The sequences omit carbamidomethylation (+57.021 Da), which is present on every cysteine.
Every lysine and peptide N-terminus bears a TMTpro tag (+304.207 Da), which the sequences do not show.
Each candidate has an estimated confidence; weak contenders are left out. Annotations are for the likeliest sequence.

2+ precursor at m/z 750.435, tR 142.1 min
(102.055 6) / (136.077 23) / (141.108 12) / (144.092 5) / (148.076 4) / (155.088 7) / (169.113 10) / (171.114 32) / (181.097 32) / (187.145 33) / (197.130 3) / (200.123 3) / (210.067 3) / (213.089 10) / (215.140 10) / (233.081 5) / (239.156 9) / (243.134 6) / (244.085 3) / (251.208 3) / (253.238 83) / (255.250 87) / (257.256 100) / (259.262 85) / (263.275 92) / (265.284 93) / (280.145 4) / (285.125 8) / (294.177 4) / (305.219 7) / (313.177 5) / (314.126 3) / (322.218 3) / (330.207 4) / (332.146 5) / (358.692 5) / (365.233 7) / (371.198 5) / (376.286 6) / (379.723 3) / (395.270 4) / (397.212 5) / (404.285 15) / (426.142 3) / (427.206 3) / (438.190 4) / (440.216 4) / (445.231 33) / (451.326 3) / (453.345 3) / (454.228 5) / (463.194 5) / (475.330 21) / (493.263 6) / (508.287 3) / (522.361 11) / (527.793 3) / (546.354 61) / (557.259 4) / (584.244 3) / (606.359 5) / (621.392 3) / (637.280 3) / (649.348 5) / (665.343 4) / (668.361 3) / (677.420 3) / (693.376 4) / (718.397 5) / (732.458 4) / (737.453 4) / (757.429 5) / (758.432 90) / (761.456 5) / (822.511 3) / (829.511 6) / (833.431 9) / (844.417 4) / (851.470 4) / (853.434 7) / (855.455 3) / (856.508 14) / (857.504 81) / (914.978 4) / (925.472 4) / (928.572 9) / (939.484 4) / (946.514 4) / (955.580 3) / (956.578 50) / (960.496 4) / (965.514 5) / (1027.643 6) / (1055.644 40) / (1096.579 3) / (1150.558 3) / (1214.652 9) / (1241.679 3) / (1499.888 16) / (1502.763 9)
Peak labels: 376.29 is a1+ | 404.29 is b1+ | 445.23 is y4+ | 546.35 is b3+ | 758.43 is b5+ | 829.51 is a6+ | 857.50 is b6+ | 956.58 is b7+ | 1027.64 is a8+ | 1055.64 is b8+ | 1096.58 is y11+
Best candidate: VAAPDVVVPTLD
Chance of being right: 0.98
Modified residues: only the fixed ones; Elemental formula: C62[13C]7H115N13[15N]2O21; Monoisotopic mass: 1498.8568 Da; Explained intensity: 27%; Bonds covered: 6 of 11; Neutral mass: 1498.855 Da; Cleavage: one end was not made by the enzyme; Stretches of unproven order: P4-D5, P9-D12

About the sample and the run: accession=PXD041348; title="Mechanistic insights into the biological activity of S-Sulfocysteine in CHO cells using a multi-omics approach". The sample was sourced from Cricetulus griseus. Protein digestion was performed with trypsin. The instrument used was timsTOF Pro.